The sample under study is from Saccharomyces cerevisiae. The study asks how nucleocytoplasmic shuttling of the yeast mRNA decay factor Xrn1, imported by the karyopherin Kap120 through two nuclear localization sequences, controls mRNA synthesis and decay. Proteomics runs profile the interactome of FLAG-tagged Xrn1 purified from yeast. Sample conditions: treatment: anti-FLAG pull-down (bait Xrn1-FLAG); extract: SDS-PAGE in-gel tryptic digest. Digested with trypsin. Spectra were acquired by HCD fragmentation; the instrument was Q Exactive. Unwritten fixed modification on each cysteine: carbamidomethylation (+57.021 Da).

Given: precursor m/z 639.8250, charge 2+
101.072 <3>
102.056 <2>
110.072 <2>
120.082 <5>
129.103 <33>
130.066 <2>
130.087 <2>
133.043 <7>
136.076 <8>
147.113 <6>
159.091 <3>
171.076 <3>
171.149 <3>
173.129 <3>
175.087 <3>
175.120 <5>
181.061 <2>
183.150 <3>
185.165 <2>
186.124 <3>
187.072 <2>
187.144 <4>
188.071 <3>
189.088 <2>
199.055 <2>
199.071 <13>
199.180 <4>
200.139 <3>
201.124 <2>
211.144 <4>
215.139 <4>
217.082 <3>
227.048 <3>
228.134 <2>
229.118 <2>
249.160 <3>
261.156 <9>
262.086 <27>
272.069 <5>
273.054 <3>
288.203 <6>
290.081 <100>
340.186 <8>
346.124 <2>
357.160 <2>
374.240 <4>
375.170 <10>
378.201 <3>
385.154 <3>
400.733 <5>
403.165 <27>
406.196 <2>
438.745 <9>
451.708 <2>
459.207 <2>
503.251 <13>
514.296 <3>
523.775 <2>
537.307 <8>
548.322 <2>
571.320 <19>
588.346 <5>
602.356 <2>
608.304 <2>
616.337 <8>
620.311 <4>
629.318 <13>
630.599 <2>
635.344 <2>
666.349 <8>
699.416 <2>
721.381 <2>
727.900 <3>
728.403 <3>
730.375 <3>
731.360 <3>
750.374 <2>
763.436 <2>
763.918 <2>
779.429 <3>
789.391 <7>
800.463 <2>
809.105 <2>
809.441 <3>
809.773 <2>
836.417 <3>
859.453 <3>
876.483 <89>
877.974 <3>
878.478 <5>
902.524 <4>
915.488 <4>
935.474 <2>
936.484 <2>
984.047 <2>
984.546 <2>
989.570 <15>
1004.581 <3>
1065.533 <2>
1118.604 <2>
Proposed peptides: {"CEIPLEYINK": "99%"}
Formula: C57H91N13O18S
Precursor error: +2.2 ppm
Bonds covered: 9 of 9
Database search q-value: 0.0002
Protein: DNA topoisomerase 2 (TOP2, P06786)
Species: Saccharomyces cerevisiae
Order not fixed by the main ion series: none
Ion assignments: 290.08 b2; 876.48 y7; 129.10 y1-18; 262.09 a2; 403.17 b3; 989.57 y8; 503.25 internal PLEY; 375.17 a3; 438.75 y7(2+); 261.16 y2; 537.31 y4; 666.35 y5; 340.19 internal EIP; 616.34 internal PLEYI; 136.08 imm(Y); 133.04 a1; 147.11 y1; 272.07 b2-18; 211.14 internal IP; 374.24 y3; 859.45 y7-17; 779.43 y6; 183.15 internal IP-28; 200.14 internal IN-28; 730.38 internal PLEYIN; 385.15 b3-18; 130.09 y1-17; 228.13 internal IN; 406.20 internal LEY; 102.06 imm(E); 1118.60 y9